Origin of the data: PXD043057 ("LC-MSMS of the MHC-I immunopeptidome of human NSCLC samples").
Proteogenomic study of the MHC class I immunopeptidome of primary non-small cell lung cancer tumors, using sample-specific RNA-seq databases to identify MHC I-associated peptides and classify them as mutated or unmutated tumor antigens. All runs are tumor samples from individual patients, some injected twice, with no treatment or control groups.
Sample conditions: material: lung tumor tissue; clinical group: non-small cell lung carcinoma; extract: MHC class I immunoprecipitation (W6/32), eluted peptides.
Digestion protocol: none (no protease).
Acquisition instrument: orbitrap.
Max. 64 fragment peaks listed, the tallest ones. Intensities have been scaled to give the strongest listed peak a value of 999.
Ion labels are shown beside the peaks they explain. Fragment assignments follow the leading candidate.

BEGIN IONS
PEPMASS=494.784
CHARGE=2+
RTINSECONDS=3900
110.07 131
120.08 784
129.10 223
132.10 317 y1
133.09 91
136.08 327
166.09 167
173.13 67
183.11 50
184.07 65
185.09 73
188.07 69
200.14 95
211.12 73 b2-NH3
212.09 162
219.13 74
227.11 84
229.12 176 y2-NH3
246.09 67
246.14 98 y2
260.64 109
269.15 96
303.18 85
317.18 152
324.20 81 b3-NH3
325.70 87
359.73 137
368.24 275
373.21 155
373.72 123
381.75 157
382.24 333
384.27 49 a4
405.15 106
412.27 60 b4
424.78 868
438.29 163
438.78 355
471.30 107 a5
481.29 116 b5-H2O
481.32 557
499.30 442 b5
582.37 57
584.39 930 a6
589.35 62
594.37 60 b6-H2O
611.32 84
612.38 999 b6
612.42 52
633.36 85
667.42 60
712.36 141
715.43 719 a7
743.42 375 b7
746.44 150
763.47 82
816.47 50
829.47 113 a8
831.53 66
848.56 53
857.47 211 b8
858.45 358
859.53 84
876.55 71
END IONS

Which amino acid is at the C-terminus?
Leucine or isoleucine, L/I.

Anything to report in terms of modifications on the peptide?
No, there is none to report.

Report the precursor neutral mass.
The neutral mass is 987.553 Da, from (m/z − 1.00728) × 2.

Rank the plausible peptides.
ARLASLMNL
Assignment confidence: 99%

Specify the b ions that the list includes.
b4, b5, b6, b7 and b8.

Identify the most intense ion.
The ion b6 gives the peak at m/z 612.38; it corresponds to the first 6 residues (ARLASL), charge 1+.

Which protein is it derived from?
Matrin-3 (MATR3, P43243), residues 50 to 58.

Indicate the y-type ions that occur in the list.
y1 and y2.